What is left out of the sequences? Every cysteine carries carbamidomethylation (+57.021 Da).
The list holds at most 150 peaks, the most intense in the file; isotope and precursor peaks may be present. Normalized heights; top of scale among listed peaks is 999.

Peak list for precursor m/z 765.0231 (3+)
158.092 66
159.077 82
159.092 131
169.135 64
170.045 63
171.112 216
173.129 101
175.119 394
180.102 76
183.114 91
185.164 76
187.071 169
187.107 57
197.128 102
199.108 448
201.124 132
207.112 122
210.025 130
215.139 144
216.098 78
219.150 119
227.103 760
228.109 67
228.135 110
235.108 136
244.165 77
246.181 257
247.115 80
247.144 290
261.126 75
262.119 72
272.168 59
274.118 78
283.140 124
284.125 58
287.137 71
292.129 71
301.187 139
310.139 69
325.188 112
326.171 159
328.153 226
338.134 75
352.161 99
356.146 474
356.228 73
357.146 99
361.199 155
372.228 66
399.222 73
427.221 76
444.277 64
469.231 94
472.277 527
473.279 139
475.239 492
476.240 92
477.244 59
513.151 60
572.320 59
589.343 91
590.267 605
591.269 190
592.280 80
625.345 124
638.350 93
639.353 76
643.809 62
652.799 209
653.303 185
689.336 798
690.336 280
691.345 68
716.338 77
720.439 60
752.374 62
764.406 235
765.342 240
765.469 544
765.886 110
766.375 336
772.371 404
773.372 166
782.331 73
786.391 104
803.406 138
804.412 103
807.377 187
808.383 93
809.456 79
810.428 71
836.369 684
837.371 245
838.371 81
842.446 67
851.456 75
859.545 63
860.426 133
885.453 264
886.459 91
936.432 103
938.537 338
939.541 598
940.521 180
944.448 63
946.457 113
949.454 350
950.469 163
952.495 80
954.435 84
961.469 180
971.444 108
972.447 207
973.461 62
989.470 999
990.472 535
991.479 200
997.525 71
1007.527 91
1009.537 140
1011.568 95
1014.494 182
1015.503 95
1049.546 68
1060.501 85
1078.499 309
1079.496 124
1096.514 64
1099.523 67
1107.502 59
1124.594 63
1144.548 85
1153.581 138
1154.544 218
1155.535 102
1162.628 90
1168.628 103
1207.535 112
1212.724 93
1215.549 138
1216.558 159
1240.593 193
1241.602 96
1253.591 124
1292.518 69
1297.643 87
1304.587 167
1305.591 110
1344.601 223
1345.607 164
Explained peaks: 175.119 [y1 +R], 361.199 [y2 +W], 475.239 [y3 +N], 590.267 [y4 +D], 689.336 [y5 +V], 836.369 [y6 +M(+15.99)], 949.454 [y7 +L], 1078.499 [y8 +E], 1207.535 [y9 +E], 1304.587 [y10 +P], 652.799 [y10++], 356.228 [b3 +KLN], 803.406 [b7], 860.426 [b8 +G], 989.470 [b9 +E], 1215.549 [b11 +PE], 1344.601 [b12 +E], 158.092 [y1-NH3], 772.371 [y6-CH4SO], 885.453 [y7-CH4SO], 1014.494 [y8-CH4SO], 1060.501 [y8-H2O], 1240.593 [y10-CH4SO], 971.444 [b9-H2O], 972.447 [b9-NH3], 961.469 [a9], 284.125 [GEP internal], 338.134 [EPE-H2O internal], 356.146 [EPE internal], 469.231 [PEEL internal], 159.092 [imm. W], 357.146 [EPE internal iso1], 476.240 [y3 iso1], 477.244 [y3 iso2], 591.269 [y4 iso1], 653.303 [y10++ iso1], 690.336 [y5 iso1], 691.345 [y5 iso2], 773.372 [y6-CH4SO iso1], 804.412 [b7 iso1], 837.371 [y6 iso1], 838.371 [y6 iso2], 886.459 [y7-CH4SO iso1], 990.472 [b9 iso1], 991.479 [b9 iso2], 1015.503 [y8-CH4SO iso1], 1079.496 [y8 iso1], 1216.558 [b11 iso1], 1241.602 [y10-CH4SO iso1], 1305.591 [y10 iso1], 1345.607 [b12 iso1]
Best candidate: KLNFNGEGEPEELM(+15.99)VDNWR (prob. 0.99)
Mods: oxidation on M14
Calculated mass: 2292.0481 Da
Mass error: -0.3 ppm
Share of listed intensity explained: 47%
Bond coverage: 13 of 18
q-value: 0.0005
Source protein: Carbonic anhydrase 2 (CA2, P00918)
Organism: Homo sapiens

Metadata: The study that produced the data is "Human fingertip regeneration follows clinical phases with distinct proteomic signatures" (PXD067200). The material is from Homo sapiens. Human fingertip amputations were treated with a silicone finger cap with a reservoir from which wound fluid was collected at regular intervals during regeneration. Wound fluid proteomes were profiled by gel-based LC-MS/MS to characterize four clinically defined regeneration phases (coagulation, hypergranulation, proliferation, epithelialization). Each wound fluid sample was separated on a gel and cut into several regions that were measured separately. Peptides were generated by digestion with trypsin. Mass spectrometer used: Q Exactive HF.